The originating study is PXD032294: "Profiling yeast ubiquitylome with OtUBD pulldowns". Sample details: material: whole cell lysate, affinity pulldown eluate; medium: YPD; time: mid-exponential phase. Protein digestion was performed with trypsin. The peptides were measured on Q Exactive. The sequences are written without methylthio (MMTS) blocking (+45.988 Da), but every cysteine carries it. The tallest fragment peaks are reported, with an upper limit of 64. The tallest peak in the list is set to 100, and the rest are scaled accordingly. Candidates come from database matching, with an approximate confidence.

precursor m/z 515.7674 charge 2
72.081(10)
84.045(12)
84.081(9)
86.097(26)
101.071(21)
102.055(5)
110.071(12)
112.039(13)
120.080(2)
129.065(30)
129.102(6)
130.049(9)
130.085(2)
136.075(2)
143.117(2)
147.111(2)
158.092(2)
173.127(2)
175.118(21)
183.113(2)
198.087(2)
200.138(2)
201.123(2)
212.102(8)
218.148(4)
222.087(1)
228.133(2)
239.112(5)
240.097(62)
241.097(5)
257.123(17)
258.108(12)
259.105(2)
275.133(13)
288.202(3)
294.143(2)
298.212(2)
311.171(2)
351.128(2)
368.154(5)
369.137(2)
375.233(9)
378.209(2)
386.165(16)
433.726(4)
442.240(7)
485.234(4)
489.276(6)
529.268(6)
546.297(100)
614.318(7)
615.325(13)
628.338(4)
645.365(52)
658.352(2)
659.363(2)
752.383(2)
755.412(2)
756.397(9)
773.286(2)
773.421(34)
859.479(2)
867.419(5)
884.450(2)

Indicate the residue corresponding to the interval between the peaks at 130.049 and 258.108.
The residue mass of glutamine (Q) is 128.059, which matches the gap of 128.059.

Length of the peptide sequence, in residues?
It has 9 residues.

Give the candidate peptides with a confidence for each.
(+42.01)-SQQVGNSIR
Reliability: 99%
Could also be: nothing close

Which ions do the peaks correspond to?
175.12,y1
288.20,y2
375.23,y3
489.28,y4
546.30,y5
645.37,y6
773.42,y7
130.05,b1
258.11,b2
386.17,b3
485.23,b4
158.09,y1-NH3
529.27,y5-NH3
628.34,y6-NH3
755.41,y7-H2O
756.40,y7-NH3
378.21,y7-H2O^2
884.45,y8-NH3
442.24,y8-H2O^2
240.10,b2-H2O
368.15,b3-H2O
369.14,b3-NH3
102.06,a1
173.13,SI-CO internal
183.11,SI-H2O internal
200.14,QV-CO internal
201.12,SI internal
228.13,QV internal
257.12,QQ internal
259.11,GNS internal
72.08,imm. V
84.05,imm. Q-NH3
86.10,imm. L/I
101.07,imm. Q

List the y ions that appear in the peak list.
y1, y2, y3, y4, y5, y6 and y7.

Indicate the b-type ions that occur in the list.
b1, b2, b3 and b4.

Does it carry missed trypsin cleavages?
Missed cleavages: none.